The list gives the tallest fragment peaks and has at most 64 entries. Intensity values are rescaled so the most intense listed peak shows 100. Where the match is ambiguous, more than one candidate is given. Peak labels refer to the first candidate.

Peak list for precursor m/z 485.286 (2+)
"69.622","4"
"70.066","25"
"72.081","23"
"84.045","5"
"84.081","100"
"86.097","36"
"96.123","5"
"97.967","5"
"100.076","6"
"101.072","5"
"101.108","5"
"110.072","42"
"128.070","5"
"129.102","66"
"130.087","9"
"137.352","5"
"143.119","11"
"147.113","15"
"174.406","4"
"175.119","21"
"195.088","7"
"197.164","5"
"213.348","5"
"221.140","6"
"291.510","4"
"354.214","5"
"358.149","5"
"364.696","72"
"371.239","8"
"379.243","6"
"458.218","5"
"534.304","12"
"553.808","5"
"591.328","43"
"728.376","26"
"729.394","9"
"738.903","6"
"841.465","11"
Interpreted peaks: 175.119 [y1]; 371.239 [y3]; 534.304 [y4]; 591.328 [y5]; 728.376 [y6]; 364.696 [y6++]; 841.465 [y7]; 379.243 [b3]; 354.214 [y3-NH3]; 101.108 [a1]; 195.088 [int HG]; 358.149 [int HGY]; 70.066 [Imm-P]; 72.081 [Imm-V]; 84.081 [Imm-K-NH3]; 86.097 [Imm-L/I]; 110.072 [Imm-H]
ID: KLHGYPVR - confident
Modifications: none
Chemical formula: C45H72N14O10
Share of listed intensity explained: 70%
Bond coverage: 6 of 7
Protein: Dihydropyrimidinase (hydA, B0MHJ3)
Stretches of unproven order: P6-V7

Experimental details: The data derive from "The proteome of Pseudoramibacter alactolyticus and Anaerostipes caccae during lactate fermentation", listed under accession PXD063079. Species in the dataset: Anaerostipes caccae and Pseudoramibacter alactolyticus. Recorded for this sample: material: cells; time: mid-exponential phase. Cleaved with trypsin. The fragmentation method was HCD, and the measurements were made on Q Exactive.